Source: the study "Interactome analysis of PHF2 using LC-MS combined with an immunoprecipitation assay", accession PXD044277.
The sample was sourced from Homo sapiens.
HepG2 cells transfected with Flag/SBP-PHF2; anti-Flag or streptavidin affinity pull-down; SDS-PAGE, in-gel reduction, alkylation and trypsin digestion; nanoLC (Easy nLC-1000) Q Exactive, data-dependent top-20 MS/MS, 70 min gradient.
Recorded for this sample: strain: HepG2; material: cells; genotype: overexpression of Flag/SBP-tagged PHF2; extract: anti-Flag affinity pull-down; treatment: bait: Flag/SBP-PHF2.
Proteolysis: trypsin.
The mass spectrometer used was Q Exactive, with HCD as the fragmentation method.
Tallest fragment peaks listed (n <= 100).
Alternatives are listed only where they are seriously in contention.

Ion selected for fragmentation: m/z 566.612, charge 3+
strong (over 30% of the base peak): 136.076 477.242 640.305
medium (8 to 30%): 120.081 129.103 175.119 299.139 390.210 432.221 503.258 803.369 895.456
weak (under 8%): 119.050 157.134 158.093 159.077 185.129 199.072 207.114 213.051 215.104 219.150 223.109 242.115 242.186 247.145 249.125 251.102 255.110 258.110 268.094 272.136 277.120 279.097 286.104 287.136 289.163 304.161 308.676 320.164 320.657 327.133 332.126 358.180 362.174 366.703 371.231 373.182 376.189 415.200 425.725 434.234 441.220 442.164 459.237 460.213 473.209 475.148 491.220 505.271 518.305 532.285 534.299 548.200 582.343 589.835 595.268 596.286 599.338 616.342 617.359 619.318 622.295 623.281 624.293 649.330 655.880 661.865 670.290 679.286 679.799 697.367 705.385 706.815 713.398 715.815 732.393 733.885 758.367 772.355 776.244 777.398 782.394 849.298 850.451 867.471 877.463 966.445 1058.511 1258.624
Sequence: LKEFVDYYYSTNR (very high)
Modifications: none
Chemical formula: C79H112N18O24
Monoisotopic mass: 1696.8097 Da
Share of listed intensity explained: 64%
Cleavages seen: 9 of 12
Protein's organism: Homo sapiens
Order not fixed by the main ion series: L1-K2, F4-D6
Fragment assignments: 175.12 (y1) | 289.16 (y2) | 390.21 (y3) | 477.24 (y4) | 640.31 (y5) | 320.66 (y5^2) | 803.37 (y6) | 242.19 (b2) | 371.23 (b3) | 732.39 (b6) | 366.70 (b6^2) | 895.46 (b7) | 1058.51 (b8) | 158.09 (y1-17) | 272.14 (y2-17) | 373.18 (y3-17) | 460.21 (y4-17) | 622.30 (y5-18) | 623.28 (y5-17) | 215.10 (int(VD)) | 219.15 (int(FV-28)) | 223.11 (int(YS-28)) | 247.15 (int(FV)) | 249.13 (int(EF-28)) | 251.10 (int(YS)) | 277.12 (int(EF)) | 279.10 (int(DY)) | 299.14 (int(YY-28)) | 327.13 (int(YY)) | 362.17 (int(FVD)) | 376.19 (int(EFV)) | 442.16 (int(DYY)) | 120.08 (immonium F) | 136.08 (immonium Y)